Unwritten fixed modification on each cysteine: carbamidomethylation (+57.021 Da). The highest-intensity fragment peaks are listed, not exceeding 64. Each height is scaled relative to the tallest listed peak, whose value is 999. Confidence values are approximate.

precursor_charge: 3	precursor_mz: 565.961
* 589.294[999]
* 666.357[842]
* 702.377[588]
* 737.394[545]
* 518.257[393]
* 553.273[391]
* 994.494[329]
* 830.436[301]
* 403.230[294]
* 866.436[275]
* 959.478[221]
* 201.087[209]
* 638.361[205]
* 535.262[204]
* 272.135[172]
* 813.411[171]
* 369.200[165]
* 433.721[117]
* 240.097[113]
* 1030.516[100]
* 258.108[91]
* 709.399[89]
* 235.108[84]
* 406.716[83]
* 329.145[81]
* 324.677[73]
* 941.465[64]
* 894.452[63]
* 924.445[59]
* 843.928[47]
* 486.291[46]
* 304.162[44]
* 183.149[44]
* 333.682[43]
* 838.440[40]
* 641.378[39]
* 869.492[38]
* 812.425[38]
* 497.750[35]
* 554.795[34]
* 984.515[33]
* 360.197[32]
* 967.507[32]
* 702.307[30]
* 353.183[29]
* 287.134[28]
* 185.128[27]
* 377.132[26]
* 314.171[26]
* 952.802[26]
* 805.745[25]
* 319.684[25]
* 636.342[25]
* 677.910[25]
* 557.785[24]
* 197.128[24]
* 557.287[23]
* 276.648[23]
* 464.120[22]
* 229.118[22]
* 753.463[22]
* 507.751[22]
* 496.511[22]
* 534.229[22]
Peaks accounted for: 304.162 (y2 +ER), 403.230 (y3 +V), 518.257 (y4 +D), 589.294 (y5 +A), 702.377 (y6 +L), 830.436 (y7 +Q), 959.478 (y8 +E), 1030.516 (y9 +A), 272.135 (b2 +RD), 553.273 (b5 +PPS), 666.357 (b6 +I), 333.682 (b6^2+), 737.394 (b7 +A), 369.200 (b7^2+), 866.436 (b8 +E), 433.721 (b8^2+), 994.494 (b9 +Q), 497.750 (b9^2+), 287.134 (y2-NH3), 812.425 (y7-H2O), 813.411 (y7-NH3), 406.716 (y7-H2O^2+), 941.465 (y8-H2O), 535.262 (b5-H2O), 324.677 (b6-H2O^2+), 360.197 (b7-H2O^2+), 638.361 (a6), 709.399 (a7), 838.440 (a8), 185.128 (int. IA), 201.087 (int. AE), 229.118 (int. VE), 240.097 (int. EQ-H2O), 258.108 (int. EQ), 314.171 (int. IAE), 329.145 (int. AEQ)
Plausible peptides:
- RDPPSIAEQLADVER: 99%
Modified residues: none
Formula: C71H118N22O26
Calculated monoisotopic mass: 1694.8588 Da
Intensity explained: 89%
Backbone bonds with an ion: 10 of 14
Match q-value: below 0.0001
Protein match: Uncharacterized protein (CTHT_0023460, G0S4T5)
Residues: 87-101
Organism: Chaetomium thermophilum

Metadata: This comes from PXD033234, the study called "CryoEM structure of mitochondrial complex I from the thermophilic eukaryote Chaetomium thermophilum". The origin of the sample is Thermochaetoides thermophila. Digested with trypsin. Spectra were recorded on Orbitrap Fusion Lumos using HCD fragmentation.